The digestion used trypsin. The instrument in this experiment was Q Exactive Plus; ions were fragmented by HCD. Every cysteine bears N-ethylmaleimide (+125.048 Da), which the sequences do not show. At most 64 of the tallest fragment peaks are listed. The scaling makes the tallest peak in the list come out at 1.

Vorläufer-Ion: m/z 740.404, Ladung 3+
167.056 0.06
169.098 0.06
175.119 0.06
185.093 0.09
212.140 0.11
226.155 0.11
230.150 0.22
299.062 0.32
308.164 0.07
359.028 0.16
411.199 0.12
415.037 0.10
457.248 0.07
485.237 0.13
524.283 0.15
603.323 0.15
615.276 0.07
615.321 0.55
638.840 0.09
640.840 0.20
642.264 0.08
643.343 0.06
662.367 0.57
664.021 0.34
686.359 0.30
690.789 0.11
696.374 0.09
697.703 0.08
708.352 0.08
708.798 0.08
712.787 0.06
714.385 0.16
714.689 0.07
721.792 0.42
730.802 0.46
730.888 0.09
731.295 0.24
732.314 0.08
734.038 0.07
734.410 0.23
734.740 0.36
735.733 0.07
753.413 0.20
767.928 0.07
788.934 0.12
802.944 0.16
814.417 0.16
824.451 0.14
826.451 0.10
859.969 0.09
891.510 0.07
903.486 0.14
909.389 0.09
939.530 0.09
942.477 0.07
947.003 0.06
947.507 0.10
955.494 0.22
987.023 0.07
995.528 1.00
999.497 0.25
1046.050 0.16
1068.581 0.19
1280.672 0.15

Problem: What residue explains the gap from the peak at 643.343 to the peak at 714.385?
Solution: Delta = 71.042; match: alanine (A) (residue mass 71.037).

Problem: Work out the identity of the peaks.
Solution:
175.119	y1
615.321	y6
308.164	y6^2
686.359	y7
814.417	y8
942.477	y9
999.497	y10
1280.672	y13
640.840	y13^2
753.413	y15^2
788.934	y16^2
824.451	y17^2
859.969	y18^2
903.486	y19^2
947.003	y20^2
995.528	y21^2
664.021	y21^3
1046.050	y22^2
697.703	y22^3
230.150	b2
643.343	b7
714.385	b8
939.530	b10
802.944	b17^2
987.023	y21-17^2
212.140	b2-18
696.374	b8-18
169.098	int. AP
185.093	int. PS
226.155	int. PK
485.237	int. PSSAAA
947.507	y20^2 isotope

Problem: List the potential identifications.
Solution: KTPSSAAAPKPAIGQQAPASGQR, firm